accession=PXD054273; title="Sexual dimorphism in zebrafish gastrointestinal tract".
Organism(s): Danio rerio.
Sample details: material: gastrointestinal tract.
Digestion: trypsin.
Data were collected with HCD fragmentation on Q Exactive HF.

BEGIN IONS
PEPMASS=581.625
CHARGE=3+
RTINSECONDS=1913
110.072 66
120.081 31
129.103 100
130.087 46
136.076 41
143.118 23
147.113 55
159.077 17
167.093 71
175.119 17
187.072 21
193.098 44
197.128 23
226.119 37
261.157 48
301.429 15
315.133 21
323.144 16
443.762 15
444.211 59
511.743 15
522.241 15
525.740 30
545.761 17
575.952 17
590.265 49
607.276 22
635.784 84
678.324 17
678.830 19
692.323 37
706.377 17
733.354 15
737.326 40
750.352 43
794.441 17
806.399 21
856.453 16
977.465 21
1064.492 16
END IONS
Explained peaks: 147.113 (y(1)); 261.157 (y(2)); 856.453 (y(7)); 323.144 (b(2)); 522.241 (b(4)); 750.352 (b(6)); 444.211 (b(7)(2+)); 525.740 (b(8)(2+)); 607.276 (b(9)(2+)); 635.784 (b(10)(2+)); 692.323 (b(11)(2+)); 129.103 (y(1)-H2O); 130.087 (y(1)-NH3); 545.761 (y(9)-H2O(2+)); 733.354 (b(12)-NH3(2+)); 167.093 (a(1)); 575.952 (precursor-NH3(3+)); 110.072 (imm(H)); 136.076 (imm(Y))
Proposed sequence: H[Carbamidomethyl]QAQIDHYYGLVNK
Match confidence: 55%
Also possible: [Carbamidomethyl]-HQAQIDHYYGLVNK (15%); something else (30%)
These differ only in where the modification sits.
Measured neutral mass: 1741.853 Da